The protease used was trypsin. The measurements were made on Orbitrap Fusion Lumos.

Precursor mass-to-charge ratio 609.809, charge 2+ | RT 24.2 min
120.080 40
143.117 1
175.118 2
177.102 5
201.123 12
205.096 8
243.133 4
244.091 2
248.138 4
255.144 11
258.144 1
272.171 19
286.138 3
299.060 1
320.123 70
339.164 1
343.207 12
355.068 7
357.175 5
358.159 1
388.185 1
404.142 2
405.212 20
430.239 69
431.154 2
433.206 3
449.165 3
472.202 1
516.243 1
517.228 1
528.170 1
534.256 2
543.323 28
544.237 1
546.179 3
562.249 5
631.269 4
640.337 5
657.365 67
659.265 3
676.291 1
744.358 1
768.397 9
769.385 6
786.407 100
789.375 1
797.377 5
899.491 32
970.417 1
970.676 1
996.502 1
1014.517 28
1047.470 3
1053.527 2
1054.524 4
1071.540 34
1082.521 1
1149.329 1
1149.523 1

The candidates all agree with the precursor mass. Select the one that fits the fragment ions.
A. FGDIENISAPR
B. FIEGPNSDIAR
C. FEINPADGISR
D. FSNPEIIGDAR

A; FGDIENISAPR. Matched b and y ions by option: 16 for A, 2 for B, 2 for C and 2 for D.

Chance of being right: 0.99
Assigned peaks:
| m/z | ion |
|---|---|
| 120.08 | F immonium |
| 175.12 | y1 |
| 177.10 | a2 |
| 201.12 | int IS |
| 205.10 | b2 |
| 243.13 | int IE |
| 244.09 | int EN |
| 255.14 | y2-NH3 |
| 272.17 | y2 |
| 286.14 | int GDI |
| 320.12 | b3 |
| 339.16 | int IEN-H2O |
| 343.21 | y3 |
| 357.18 | int IEN |
| 358.16 | int DIE |
| 405.21 | a4 |
| 430.24 | y4 |
| 433.21 | b4 |
| 472.20 | int DIEN |
| 534.26 | a5 |
| 543.32 | y5 |
| 544.24 | b5-H2O |
| 562.25 | b5 |
| 640.34 | y6-NH3 |
| 657.37 | y6 |
| 659.27 | b6-NH3 |
| 676.29 | b6 |
| 768.40 | y7-H2O |
| 769.39 | y7-NH3 |
| 786.41 | y7 |
| 789.38 | b7 |
| 899.49 | y8 |
| 996.50 | y9-H2O |
| 1014.52 | y9 |
| 1053.53 | y10-H2O |
| 1071.54 | y10 |